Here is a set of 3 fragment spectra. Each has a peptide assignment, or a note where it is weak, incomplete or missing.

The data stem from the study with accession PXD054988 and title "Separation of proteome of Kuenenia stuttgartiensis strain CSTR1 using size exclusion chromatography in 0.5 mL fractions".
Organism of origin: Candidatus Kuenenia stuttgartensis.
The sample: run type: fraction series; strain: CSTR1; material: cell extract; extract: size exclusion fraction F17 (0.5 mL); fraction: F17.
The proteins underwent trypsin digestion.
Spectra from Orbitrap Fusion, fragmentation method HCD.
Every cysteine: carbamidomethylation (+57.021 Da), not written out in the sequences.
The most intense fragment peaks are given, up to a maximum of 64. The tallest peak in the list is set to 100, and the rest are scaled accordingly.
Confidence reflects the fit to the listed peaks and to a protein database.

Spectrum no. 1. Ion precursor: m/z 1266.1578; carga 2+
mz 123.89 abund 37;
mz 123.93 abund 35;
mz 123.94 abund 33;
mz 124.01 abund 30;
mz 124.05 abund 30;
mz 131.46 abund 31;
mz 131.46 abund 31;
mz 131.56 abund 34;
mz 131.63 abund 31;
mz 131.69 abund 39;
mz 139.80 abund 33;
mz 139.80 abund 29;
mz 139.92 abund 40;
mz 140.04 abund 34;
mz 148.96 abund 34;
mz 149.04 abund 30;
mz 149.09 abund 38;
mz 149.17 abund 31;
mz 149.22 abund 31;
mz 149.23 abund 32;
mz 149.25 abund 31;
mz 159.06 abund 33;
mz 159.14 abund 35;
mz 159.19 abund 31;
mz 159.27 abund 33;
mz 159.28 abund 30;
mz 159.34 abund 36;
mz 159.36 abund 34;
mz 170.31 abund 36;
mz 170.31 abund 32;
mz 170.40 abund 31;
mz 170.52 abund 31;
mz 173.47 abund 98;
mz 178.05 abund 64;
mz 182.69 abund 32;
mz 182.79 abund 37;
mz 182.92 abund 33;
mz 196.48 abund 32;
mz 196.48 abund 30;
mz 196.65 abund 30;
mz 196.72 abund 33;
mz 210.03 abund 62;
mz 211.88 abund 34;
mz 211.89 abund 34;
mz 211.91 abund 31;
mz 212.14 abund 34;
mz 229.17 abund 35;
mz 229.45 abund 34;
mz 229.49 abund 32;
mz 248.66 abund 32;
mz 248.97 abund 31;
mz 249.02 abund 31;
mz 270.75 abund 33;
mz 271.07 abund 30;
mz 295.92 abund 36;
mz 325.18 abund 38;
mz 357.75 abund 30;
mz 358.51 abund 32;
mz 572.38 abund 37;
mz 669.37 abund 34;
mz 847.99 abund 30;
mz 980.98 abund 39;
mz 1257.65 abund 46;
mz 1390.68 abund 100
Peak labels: 572.38 = y5; 669.37 = b6; 1257.65 = precursor-17^2; 1390.68 = b14
Possible peptides: {"RVNEAVANGTSYGAPTELEIQLAK": 0.60}

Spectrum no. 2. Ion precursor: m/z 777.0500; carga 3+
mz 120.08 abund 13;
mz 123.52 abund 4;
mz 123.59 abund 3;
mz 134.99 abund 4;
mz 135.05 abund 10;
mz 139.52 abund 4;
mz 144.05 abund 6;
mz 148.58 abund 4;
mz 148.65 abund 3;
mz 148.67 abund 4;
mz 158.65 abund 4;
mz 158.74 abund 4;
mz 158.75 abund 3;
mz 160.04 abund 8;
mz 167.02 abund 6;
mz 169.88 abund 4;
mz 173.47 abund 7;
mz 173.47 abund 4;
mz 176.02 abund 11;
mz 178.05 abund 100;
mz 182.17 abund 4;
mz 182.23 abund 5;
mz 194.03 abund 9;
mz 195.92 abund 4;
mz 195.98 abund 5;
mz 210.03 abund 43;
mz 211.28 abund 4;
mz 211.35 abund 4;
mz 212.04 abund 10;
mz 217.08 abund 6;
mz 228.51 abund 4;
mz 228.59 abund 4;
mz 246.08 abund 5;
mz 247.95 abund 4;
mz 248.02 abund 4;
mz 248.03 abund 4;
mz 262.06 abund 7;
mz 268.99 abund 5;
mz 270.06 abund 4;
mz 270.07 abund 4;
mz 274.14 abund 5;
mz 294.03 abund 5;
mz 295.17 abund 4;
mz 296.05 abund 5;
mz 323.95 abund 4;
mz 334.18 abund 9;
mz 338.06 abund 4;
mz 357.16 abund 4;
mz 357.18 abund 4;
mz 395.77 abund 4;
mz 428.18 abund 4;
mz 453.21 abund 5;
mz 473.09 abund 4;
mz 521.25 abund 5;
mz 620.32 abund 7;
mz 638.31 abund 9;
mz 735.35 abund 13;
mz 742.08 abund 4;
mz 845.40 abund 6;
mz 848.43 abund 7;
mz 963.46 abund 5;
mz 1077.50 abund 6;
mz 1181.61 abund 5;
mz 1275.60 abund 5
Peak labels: 453.21 = b5-18; 521.25 = y4; 620.32 = y5; 638.31 = y11^2; 735.35 = y6; 848.43 = y7; 963.46 = y8; 1077.50 = y9; 1275.60 = y11
Possible peptides: {"EGANVLLLDEPTNDLDVNTMR": 0.90}

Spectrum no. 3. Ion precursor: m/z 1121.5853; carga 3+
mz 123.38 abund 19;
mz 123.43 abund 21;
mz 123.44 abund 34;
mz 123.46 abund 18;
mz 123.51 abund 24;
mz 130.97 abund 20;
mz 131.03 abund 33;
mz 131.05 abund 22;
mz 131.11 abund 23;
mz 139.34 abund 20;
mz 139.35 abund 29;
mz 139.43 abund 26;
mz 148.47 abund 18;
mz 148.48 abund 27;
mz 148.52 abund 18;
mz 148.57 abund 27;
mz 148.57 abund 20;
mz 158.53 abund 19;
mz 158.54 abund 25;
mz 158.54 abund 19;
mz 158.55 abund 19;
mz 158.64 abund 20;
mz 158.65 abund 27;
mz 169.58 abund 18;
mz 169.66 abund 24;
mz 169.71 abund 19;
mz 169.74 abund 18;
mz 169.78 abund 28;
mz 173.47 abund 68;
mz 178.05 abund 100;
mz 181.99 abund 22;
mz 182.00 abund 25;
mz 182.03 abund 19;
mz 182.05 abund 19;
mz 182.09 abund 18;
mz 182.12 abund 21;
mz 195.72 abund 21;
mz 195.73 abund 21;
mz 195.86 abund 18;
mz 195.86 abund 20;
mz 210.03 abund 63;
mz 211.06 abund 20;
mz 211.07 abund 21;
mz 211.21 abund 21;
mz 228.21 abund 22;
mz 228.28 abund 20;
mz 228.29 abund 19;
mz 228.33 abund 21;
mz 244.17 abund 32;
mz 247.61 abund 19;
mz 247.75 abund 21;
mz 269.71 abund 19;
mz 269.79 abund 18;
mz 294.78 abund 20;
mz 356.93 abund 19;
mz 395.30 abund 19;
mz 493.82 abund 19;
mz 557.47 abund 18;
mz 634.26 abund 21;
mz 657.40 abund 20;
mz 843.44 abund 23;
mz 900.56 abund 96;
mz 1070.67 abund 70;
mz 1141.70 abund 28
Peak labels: 244.17 = y2; 843.44 = b18^2; 900.56 = y8; 1070.67 = y10; 1141.70 = y11
Possible peptides: {"KIPAVACASTGDTSAALAAYCAAAGIPSIVFLPK": 0.60}